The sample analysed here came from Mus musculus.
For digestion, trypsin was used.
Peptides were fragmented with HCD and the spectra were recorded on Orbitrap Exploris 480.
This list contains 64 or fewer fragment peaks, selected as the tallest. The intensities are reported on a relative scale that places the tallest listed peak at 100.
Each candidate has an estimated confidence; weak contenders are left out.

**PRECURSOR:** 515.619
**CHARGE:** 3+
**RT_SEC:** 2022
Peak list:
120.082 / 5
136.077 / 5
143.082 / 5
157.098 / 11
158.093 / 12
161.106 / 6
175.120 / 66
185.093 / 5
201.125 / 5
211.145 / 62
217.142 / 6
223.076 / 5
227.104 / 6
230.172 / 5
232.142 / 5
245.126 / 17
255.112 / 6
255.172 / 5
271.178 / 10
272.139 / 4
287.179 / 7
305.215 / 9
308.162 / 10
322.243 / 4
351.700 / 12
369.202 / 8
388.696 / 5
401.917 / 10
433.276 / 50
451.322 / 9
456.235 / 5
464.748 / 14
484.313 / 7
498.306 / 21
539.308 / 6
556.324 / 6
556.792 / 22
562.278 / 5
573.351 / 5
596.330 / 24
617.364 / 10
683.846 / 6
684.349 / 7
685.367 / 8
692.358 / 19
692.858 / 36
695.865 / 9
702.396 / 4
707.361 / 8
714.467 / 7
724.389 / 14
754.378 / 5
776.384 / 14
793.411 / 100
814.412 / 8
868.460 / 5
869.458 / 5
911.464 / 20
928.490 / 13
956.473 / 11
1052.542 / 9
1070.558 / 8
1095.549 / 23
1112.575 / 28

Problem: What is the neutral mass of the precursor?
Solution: Applying (m/z − 1.00728) × 3 yields 1543.835 Da.

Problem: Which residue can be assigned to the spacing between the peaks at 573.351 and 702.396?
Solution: The gap amounts to 129.045; the matching residue is glutamate (E) at residue mass 129.043.

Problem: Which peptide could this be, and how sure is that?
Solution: (tmtpro)-QPSPEELRER
Certainty: 98%

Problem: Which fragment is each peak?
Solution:
- 158.093: y1-NH3
- 175.120: y1
- 287.179: y4^2+
- 305.215: cleaved tag
- 351.700: y5^2+
- 433.276: b1
- 456.235: y7-NH3^2+
- 464.748: y7^2+
- 556.324: y4-NH3
- 556.792: y9^2+
- 573.351: y4
- 617.364: b3
- 685.367: y5-NH3
- 702.396: y5
- 754.378: int PEELRE
- 814.412: y6-NH3
- 911.464: y7-NH3
- 928.490: y7
- 1095.549: y9-NH3
- 1112.575: y9

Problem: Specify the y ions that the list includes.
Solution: y1, y4, y5, y7 and y9.

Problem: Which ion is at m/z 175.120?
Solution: That peak, m/z 175.120, is y1: the last residue (R), charge 1+.

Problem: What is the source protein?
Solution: Protein PRRC2C (Prrc2c, Q3TLH4), residues 499 to 508.

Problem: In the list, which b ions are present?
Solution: b1 and b3.